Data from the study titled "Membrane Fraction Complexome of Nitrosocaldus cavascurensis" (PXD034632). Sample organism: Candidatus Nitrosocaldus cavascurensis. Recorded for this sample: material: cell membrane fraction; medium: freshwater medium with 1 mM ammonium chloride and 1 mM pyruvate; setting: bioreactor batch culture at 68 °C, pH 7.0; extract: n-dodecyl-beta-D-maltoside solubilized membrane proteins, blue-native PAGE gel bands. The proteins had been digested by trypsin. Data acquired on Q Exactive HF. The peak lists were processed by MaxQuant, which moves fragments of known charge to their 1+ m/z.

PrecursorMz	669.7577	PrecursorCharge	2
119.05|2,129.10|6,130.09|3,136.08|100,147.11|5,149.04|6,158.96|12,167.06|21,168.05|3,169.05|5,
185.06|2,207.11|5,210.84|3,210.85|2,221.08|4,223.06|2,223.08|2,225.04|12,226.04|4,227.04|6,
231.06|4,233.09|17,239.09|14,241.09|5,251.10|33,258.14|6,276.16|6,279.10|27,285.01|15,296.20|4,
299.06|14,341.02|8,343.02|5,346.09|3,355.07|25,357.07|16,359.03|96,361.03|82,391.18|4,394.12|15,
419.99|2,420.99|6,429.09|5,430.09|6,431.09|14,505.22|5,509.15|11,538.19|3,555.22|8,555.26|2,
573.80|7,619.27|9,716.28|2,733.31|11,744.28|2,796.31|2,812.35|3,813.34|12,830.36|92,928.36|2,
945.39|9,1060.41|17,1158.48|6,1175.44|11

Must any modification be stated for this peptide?
No, there is none to report.

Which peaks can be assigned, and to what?
  147.11 y1
  276.16 y2
  391.18 y3
  505.22 y4
  619.27 y5
  733.31 y6
  830.36 y7
  945.39 y8
  1060.41 y9
  1175.44 y10
  279.10 b2
  394.12 b3
  509.15 b4
  129.10 y1-H2O
  130.09 y1-NH3
  258.14 y2-H2O
  716.28 y6-NH3
  812.35 y7-H2O
  813.34 y7-NH3
  928.36 y8-NH3
  251.10 a2
  231.06 int(DD)
  346.09 int(DDD)
  555.22 int(PNNND)
  136.08 imm(Y)

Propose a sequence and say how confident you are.
YDDDPNNNDEK
ID confidence: 99%
Other possibilities: n/a

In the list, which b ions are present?
b2, b3 and b4.

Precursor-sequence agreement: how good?
Theoretical m/z 669.7577; mass error +0.1 ppm.